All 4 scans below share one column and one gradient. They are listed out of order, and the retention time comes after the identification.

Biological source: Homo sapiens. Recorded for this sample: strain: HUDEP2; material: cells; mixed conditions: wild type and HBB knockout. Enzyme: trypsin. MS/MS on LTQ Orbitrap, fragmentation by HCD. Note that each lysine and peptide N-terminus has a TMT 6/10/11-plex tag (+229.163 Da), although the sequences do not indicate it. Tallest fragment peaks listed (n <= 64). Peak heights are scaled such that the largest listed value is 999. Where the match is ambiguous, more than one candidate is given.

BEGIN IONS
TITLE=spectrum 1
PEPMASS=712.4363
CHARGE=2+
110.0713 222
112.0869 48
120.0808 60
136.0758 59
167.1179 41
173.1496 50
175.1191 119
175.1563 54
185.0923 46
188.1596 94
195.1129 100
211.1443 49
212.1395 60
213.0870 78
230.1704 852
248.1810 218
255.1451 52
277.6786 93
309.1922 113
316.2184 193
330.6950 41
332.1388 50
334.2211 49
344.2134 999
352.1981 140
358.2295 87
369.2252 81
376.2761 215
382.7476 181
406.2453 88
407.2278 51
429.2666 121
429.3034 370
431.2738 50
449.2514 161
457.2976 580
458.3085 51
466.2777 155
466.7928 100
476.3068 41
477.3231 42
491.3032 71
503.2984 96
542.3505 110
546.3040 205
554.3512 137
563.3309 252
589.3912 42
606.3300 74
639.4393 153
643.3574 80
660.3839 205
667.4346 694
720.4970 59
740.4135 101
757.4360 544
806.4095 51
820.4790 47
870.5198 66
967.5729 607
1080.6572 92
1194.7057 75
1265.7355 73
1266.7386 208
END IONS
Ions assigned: 175.1191 (y1 +R) | 369.2252 (y3 +PP) | 466.2777 (y4 +P) | 563.3309 (y5 +P) | 660.3839 (y6 +P) | 330.6950 (y6^2) | 757.4360 (y7 +P) | 870.5198 (y8 +L) | 967.5729 (y9 +P) | 1080.6572 (y10 +L) | 344.2134 (b1 +N) | 457.2976 (b2 +L) | 554.3512 (b3 +P) | 667.4346 (b4 +L) | 255.1451 (y2-NH3) | 352.1981 (y3-NH3) | 449.2514 (y4-NH3) | 546.3040 (y5-NH3) | 643.3574 (y6-NH3) | 740.4135 (y7-NH3) | 316.2184 (a1) | 429.3034 (a2) | 639.4393 (a4) | 167.1179 (internal-PP-CO) | 195.1129 (internal-PP) | 211.1443 (internal-LP) | 112.0869 (imm(R-NH3)) | 230.1704 (whole tag)
Suggested sequence: NLPLPPPPPPR [high, 99%]
Retention time: 80.9 min

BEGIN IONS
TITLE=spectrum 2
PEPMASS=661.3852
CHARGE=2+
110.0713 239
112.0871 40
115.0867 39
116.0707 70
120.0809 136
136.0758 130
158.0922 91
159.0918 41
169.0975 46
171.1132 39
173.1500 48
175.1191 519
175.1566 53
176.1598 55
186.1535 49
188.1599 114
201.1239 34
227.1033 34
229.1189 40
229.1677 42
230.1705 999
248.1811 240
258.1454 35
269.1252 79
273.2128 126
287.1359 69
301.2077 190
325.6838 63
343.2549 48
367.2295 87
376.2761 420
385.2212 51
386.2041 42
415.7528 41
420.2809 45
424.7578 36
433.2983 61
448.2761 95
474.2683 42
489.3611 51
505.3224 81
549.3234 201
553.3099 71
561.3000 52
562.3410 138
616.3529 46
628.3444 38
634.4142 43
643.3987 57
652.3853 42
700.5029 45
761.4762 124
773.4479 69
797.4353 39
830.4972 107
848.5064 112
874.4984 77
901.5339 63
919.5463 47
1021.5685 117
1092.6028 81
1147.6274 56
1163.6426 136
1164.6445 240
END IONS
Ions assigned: 175.1191 (y1 +R) | 474.2683 (y4 +AVE) | 561.3000 (y5 +S) | 773.4479 (y7 +LV) | 874.4984 (y8 +T) | 1021.5685 (y9 +F) | 301.2077 (b1 +A) | 448.2761 (b2 +F) | 549.3234 (b3 +T) | 761.4762 (b5 +LV) | 848.5064 (b6 +S) | 919.5463 (b7 +A) | 158.0922 (y1-NH3) | 287.1359 (y2-NH3) | 385.2212 (y3-H2O) | 386.2041 (y3-NH3) | 830.4972 (b6-H2O) | 901.5339 (b7-H2O) | 273.2128 (a1) | 420.2809 (a2) | 652.3853 (p-H2O^2) | 258.1454 (internal-VSA) | 112.0871 (imm(R-NH3)) | 120.0809 (imm(F)) | 230.1705 (whole tag)
Suggested sequence: AFTLVSAVER [high, 99%]
Retention time: 89.4 min

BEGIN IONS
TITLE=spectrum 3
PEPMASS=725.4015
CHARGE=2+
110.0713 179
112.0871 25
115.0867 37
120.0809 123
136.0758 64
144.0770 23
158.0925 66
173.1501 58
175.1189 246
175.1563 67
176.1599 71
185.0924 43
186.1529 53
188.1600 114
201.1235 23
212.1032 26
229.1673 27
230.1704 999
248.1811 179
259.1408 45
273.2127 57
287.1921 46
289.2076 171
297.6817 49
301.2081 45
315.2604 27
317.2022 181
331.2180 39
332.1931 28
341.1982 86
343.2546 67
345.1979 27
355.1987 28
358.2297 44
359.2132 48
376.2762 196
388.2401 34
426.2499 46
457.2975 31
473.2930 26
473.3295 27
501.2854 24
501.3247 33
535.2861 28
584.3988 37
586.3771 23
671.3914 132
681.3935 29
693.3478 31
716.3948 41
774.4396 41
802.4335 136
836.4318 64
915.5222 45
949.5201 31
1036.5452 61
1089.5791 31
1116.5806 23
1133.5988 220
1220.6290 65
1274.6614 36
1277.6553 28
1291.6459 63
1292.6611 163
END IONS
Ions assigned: 175.1189 (y1 +R) | 535.2861 (y5) | 836.4318 (y8 +GML) | 949.5201 (y9 +L) | 1036.5452 (y10 +S) | 1133.5988 (y11 +P) | 317.2022 (b1 +S) | 501.2854 (b3 +PS) | 671.3914 (b5 +LG) | 802.4335 (b6 +M) | 915.5222 (b7 +L) | 158.0925 (y1-NH3) | 259.1408 (y2-NH3) | 1116.5806 (y11-NH3) | 289.2076 (a1) | 473.2930 (a3) | 774.4396 (a6) | 716.3948 (p-H2O^2) | 355.1987 (internal-PSLG) | 112.0871 (imm(R-NH3)) | 230.1704 (whole tag)
Suggested sequence: SPSLGMLSTATR [high, 99%]
Retention time: 74.3 min

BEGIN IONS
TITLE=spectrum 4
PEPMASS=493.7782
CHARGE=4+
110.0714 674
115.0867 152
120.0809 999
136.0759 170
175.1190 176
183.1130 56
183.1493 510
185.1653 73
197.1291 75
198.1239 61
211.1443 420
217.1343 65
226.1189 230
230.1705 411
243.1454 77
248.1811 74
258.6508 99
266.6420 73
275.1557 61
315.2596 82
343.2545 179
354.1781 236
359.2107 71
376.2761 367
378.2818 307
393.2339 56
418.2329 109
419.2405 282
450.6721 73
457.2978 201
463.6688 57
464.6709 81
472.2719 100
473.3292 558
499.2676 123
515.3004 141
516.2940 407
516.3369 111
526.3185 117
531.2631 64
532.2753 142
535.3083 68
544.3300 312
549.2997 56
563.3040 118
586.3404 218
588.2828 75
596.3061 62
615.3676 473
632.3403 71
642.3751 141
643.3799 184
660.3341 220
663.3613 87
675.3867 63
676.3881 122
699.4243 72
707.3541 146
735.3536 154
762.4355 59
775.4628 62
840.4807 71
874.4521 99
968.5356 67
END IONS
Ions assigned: 175.1190 (y1 +R) | 419.2405 (y3 +PF) | 516.2940 (y4 +P) | 258.6508 (y4^2) | 663.3613 (y5 +F) | 762.4355 (y6 +V) | 343.2545 (b1 +I) | 457.2978 (b2 +N) | 544.3300 (b3 +S) | 615.3676 (b4 +A) | 840.4807 (b6 +PQ) | 968.5356 (b7 +Q) | 499.2676 (y4-NH3) | 874.4521 (y7-NH3) | 526.3185 (b3-H2O) | 315.2596 (a1) | 516.3369 (a3) | 354.1781 (internal-PQQ) | 596.3061 (internal-PQQIE) | 120.0809 (imm(F)) | 230.1705 (whole tag)
Suggested sequence: INSAPQQIEVFPPFR [high, 99%]
Retention time: 105.5 min